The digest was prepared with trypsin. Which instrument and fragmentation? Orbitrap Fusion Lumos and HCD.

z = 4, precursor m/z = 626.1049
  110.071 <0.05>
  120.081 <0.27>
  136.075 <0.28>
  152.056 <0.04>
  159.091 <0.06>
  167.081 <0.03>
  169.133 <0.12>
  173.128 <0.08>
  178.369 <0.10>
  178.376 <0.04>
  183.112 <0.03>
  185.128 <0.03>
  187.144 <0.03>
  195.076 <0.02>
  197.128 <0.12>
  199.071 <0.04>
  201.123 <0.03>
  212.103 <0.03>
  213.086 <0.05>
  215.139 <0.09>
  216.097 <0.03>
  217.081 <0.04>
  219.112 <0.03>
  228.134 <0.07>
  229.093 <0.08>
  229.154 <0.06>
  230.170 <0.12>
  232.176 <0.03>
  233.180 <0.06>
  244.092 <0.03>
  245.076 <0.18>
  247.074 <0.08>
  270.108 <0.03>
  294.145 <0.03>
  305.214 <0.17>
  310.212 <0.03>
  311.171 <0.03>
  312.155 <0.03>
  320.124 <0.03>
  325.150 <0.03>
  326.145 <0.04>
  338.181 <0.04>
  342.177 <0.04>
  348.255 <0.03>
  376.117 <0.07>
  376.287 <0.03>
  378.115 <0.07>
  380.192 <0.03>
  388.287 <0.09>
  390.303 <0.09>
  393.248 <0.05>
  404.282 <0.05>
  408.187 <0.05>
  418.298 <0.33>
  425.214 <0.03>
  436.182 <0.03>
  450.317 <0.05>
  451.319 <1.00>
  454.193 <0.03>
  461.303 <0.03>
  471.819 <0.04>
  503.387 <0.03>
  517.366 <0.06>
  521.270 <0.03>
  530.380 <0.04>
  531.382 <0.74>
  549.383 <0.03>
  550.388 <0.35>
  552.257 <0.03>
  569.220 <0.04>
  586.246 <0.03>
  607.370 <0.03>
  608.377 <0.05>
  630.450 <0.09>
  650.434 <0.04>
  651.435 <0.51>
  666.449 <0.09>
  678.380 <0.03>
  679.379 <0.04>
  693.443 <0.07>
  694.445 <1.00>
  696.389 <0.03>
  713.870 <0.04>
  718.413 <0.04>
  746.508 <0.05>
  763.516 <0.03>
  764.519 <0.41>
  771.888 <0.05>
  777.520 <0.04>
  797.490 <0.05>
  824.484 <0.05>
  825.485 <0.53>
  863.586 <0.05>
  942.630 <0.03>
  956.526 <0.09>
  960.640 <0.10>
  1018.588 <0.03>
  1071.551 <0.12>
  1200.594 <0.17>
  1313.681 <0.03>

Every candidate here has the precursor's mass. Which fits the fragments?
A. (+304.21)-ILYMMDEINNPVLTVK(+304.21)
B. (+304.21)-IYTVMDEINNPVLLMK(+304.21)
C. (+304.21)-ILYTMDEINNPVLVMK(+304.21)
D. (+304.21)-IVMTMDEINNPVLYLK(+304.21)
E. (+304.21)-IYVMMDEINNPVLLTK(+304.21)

Answer: A

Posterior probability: 99%
What each peak is: y1+ at 451.319, b3+ at 694.445, b2+ at 531.382, b4+ at 825.485, y3+ at 651.435, y4+ at 764.519, y2+ at 550.388, b1+ at 418.298, imm(Y) at 136.075, internal DE at 245.076, intact tag at 305.214, b7+ at 1200.594, b6+ at 1071.551, internal PV-CO at 169.133, internal PV at 197.128, y6+ at 960.640, b5+ at 956.526, a1+ at 390.303, a3+ at 666.449, internal LT at 215.139, internal TV-CO at 173.128, internal MD at 247.074, internal NN at 229.093, internal MDE at 376.117, internal MMD at 378.115, internal IN at 228.134, y4-H2O+ at 746.508, a4+ at 797.490, y5+ at 863.586, internal NNP at 326.145, internal DE-CO at 217.081, y6-H2O++ at 471.819, internal INN at 342.177, y6-H2O+ at 942.630, internal NP at 212.103, internal PVL at 310.212, a2+ at 503.387, internal NPV at 311.171, internal TV-H2O at 183.112, internal TV at 201.123, internal NNPV at 425.214, internal LT-CO at 187.144, b8+ at 1313.681